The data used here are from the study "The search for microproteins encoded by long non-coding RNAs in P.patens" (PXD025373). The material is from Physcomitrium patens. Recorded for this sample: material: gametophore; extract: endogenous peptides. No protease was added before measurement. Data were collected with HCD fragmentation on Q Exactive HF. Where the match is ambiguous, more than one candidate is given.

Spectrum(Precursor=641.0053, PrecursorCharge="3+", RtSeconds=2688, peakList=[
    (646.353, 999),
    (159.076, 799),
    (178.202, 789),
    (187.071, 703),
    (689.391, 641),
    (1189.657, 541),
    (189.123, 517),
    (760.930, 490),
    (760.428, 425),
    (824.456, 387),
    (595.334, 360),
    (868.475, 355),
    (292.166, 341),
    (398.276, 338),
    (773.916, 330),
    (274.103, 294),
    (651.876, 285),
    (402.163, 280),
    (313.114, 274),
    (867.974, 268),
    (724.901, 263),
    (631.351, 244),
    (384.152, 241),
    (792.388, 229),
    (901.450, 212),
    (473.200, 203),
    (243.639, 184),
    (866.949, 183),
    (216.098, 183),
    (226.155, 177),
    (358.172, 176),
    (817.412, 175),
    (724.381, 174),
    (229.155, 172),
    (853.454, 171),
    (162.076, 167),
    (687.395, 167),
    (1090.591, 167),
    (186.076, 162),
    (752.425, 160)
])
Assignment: DASGAAAPKSGSSTFKVAVLG
Conf.: probable, 90%
Other candidates: none
Formula: C83H137N23O29; Calculated mass: 1919.9953 Da; Precursor mass error: -0.6 ppm; Intensity explained: 52%; Backbone bonds with an ion: 7 of 20; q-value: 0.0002; From protein: malate dehydrogenase (PHYPA_018230, A0A2K1JH02); Location: 82-102; Order taken from the database: D1-A2, G4-A5, P8-A18, L20-G21
Fragment matches:
mz,ion
189.123,y2
689.391,y14++
760.428,y16++
824.456,y18++
867.974,y19++
187.071,b2
274.103,b3
402.163,b5
473.200,b6
817.412,b18++
866.949,b19++
313.114,b4-H2O
384.152,b5-H2O
159.076,a2
216.098,internal ASG
226.155,internal PK
398.276,internal KVAV
760.930,y16++ iso1
868.475,y19++ iso1